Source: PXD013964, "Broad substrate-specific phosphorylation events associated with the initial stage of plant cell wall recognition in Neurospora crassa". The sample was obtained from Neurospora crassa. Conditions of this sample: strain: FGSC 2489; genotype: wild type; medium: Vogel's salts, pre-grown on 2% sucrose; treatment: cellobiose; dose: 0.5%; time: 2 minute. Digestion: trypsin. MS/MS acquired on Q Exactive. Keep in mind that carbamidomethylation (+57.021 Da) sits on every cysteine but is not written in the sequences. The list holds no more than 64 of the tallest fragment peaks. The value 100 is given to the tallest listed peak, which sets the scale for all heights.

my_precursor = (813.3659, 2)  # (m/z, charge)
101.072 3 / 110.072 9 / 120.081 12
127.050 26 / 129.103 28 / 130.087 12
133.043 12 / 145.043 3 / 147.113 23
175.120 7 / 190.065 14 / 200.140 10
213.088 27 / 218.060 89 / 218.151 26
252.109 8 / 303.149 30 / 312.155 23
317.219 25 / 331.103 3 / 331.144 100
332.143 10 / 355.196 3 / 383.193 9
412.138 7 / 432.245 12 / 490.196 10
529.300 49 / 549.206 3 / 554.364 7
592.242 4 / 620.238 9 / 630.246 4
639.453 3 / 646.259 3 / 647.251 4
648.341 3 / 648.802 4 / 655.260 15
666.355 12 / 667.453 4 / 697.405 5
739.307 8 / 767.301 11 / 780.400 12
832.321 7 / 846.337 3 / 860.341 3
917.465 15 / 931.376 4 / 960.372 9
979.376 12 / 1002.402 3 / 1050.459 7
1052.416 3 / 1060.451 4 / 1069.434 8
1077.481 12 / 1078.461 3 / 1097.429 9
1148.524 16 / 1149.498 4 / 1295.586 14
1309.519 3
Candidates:
  CGIFACHNHPDVAK: near certain, 99%
PTMs: only the fixed ones; Monoisotopic mass: 1624.7239 Da; Precursor error: -4.1 ppm; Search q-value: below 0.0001; Precursor neutral mass: 1624.717 Da; Residues whose order the peaks leave open: C1-G2
Peak identities:
m/z 331.14: b3
m/z 218.06: b2
m/z 529.30: y5
m/z 303.15: a3
m/z 129.10: y1-H2O
m/z 213.09: internal PD
m/z 218.15: y2
m/z 317.22: y3
m/z 312.16: internal PDV
m/z 147.11: y1
m/z 1148.52: y10
m/z 655.26: b11^2
m/z 917.47: y8
m/z 1295.59: y11
m/z 190.07: a2
m/z 120.08: imm(F)
m/z 130.09: y1-NH3
m/z 780.40: y7
m/z 432.25: y4
m/z 666.36: y6
m/z 1077.48: y9
m/z 133.04: a1
m/z 200.14: y2-H2O
m/z 110.07: imm(H)
m/z 960.37: b8
m/z 1097.43: b9
m/z 383.19: internal PDVA
m/z 252.11: internal HN
m/z 412.14: internal CHN
m/z 1060.45: y9-NH3
m/z 646.26: b11-H2O^2
m/z 1309.52: b11
m/z 648.34: y6-H2O
m/z 846.34: b7